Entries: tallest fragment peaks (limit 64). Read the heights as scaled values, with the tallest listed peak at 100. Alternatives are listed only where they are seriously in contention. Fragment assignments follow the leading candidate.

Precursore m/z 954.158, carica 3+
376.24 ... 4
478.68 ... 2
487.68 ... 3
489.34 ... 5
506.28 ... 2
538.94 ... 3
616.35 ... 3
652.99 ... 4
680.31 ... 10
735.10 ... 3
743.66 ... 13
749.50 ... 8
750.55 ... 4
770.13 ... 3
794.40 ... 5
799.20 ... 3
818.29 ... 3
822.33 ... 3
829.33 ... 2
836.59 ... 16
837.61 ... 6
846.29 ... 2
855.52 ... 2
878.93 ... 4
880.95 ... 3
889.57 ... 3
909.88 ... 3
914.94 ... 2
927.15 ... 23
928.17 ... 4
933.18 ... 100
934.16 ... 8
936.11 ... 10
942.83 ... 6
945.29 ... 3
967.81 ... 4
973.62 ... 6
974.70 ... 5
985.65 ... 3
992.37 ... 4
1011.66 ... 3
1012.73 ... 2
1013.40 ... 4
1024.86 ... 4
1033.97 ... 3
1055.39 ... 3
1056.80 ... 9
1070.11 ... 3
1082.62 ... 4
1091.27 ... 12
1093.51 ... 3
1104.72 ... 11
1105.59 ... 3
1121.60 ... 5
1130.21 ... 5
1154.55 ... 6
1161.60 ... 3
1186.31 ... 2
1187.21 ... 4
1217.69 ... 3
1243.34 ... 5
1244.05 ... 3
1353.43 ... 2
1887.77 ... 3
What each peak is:
y1 376.24
y2 489.34
y4 749.50
y5 836.59
y6 973.62
y7 1104.72
y8 1217.69
y15(2+) 985.65
y16(2+) 1033.97
y17(2+) 1091.27
b4 680.31
b5 794.40
b7 992.37
b8 1093.51
b11(2+) 743.66
b13(2+) 822.33
b14(2+) 878.93
b15 1887.77
b17(2+) 1056.80
b18(2+) 1130.21
b20(2+) 1243.34
y4 iso1 750.55
y5 iso1 837.61
y7 iso1 1105.59
Peptide call: [TMT6plex]-STM[Oxidation]DNPTTTQYASLMHSFILK[TMT6plex]
Match confidence: confident, 99%
PTMs: a TMT 6/10/11-plex tag on the N-terminus, oxidation on M3 and a TMT 6/10/11-plex tag on K21
Elemental formula: C120[13C]8H204N28[15N]2O39S2
Calculated monoisotopic mass: 2859.4552 Da
Explained intensity: 37%
Cleavages seen: 14 of 20
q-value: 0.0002
From protein: Dynein light chain roadblock-type 1 (DYNLRB1, Q9NP97)
Residues: 32-52
Protein's organism: Homo sapiens

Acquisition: The sample was sourced from Homo sapiens. Conditions of this sample: fraction: 2. Proteolysis: trypsin. Instrument: Orbitrap Fusion Lumos; fragmentation: CID. The fragment scans are low resolution (about ±0.5 m/z).